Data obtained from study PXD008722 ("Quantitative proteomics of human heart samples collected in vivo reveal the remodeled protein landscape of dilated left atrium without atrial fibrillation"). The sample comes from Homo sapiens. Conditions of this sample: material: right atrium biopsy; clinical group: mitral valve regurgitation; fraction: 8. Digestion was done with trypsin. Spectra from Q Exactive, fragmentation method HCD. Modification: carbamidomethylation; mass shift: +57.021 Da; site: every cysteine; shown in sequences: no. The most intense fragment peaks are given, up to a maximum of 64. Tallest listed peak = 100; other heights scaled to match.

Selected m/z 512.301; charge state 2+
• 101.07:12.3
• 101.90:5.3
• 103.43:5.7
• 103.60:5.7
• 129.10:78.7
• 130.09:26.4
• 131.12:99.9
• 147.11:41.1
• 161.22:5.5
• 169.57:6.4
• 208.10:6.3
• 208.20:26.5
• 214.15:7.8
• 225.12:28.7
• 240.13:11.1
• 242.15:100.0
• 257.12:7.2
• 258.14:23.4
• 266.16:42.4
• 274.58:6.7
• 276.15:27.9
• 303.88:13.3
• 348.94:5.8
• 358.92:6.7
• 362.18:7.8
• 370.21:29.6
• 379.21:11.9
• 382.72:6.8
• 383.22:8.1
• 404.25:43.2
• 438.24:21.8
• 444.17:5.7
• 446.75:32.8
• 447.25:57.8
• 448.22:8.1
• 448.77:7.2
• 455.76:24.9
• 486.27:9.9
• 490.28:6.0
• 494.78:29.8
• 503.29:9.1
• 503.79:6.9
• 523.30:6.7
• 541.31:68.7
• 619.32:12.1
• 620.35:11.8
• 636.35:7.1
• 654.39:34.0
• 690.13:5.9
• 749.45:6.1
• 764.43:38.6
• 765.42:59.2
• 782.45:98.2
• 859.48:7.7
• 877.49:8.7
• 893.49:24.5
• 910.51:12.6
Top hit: LQQLHKEK 99%
Monoisotopic mass: 1022.5873 Da | Bond coverage: 7 of 7 | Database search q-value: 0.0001 | Taxon: Homo sapiens | Observed mass: 1022.587 Da
Explained peaks:
• 101.07:12.3 = immonium Q
• 101.90:5.3 = ?
• 103.43:5.7 = ?
• 103.60:5.7 = ?
• 129.10:78.7 = y1-H2O
• 130.09:26.4 = y1-NH3
• 131.12:99.9 = ?
• 147.11:41.1 = y1
• 161.22:5.5 = ?
• 169.57:6.4 = ?
• 208.10:6.3 = ?
• 208.20:26.5 = ?
• 214.15:7.8 = a2
• 225.12:28.7 = b2-NH3
• 240.13:11.1 = ?
• 242.15:100.0 = b2
• 257.12:7.2 = int(QQ)
• 258.14:23.4 = y2-H2O
• 266.16:42.4 = int(HK)
• 274.58:6.7 = ?
• 276.15:27.9 = y2
• 303.88:13.3 = ?
• 348.94:5.8 = ?
• 358.92:6.7 = ?
• 362.18:7.8 = ?
• 370.21:29.6 = b3
• 379.21:11.9 = int(QLH)
• 382.72:6.8 = y6-H2O++
• 383.22:8.1 = y6-NH3++
• 404.25:43.2 = y3
• 438.24:21.8 = ?
• 444.17:5.7 = ?
• 446.75:32.8 = y7-H2O++
• 447.25:57.8 = y7-NH3++
• 448.22:8.1 = ?
• 448.77:7.2 = ?
• 455.76:24.9 = y7++
• 486.27:9.9 = ?
• 490.28:6.0 = ?
• 494.78:29.8 = ?
• 503.29:9.1 = p-H2O++
• 503.79:6.9 = p-NH3++
• 523.30:6.7 = y4-H2O
• 541.31:68.7 = y4
• 619.32:12.1 = ?
• 620.35:11.8 = b5
• 636.35:7.1 = ?
• 654.39:34.0 = y5
• 690.13:5.9 = ?
• 749.45:6.1 = ?
• 764.43:38.6 = y6-H2O
• 765.42:59.2 = y6-NH3
• 782.45:98.2 = y6
• 859.48:7.7 = b7-H2O
• 877.49:8.7 = b7
• 893.49:24.5 = y7-NH3
• 910.51:12.6 = y7